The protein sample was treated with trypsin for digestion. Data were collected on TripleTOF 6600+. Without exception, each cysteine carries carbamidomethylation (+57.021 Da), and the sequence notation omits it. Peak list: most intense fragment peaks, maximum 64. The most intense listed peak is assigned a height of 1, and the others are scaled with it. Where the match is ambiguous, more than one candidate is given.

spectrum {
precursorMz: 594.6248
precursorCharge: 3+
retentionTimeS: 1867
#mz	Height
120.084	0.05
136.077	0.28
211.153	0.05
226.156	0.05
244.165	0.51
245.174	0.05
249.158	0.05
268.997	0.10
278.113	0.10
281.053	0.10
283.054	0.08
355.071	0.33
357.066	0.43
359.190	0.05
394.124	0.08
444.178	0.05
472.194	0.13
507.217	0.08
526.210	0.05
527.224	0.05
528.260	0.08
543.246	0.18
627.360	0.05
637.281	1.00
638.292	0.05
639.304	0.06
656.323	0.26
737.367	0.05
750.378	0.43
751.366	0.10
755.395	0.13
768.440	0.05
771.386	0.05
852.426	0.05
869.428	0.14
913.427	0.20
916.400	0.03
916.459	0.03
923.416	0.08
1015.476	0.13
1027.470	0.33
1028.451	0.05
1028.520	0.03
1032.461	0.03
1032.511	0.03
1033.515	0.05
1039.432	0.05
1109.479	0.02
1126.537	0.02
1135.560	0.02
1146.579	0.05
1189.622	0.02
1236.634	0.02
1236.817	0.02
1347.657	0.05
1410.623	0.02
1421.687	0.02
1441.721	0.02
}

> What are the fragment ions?
244.165 = y2 +PK, 359.190 = y3 +D, 637.281 = y5 +YD, 750.378 = y6 +I, 913.427 = y7 +Y, 1027.470 = y8 +N, 1126.537 = y9 +V, 543.246 = b5, 656.323 = b6 +L, 755.395 = b7 +V, 869.428 = b8 +N, 1032.511 = b9 +Y, 226.156 = y2-H2O, 1421.687 = y12-H2O, 526.210 = b5-NH3, 639.304 = b6-NH3, 852.426 = b8-NH3, 1015.476 = b9-NH3, 278.113 = int. NY, 394.124 = int. YDD, 136.077 = imm(Y)

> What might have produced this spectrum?
QDVEALVNYIYDDPK [0.99]

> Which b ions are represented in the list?
b5, b6, b7, b8 and b9.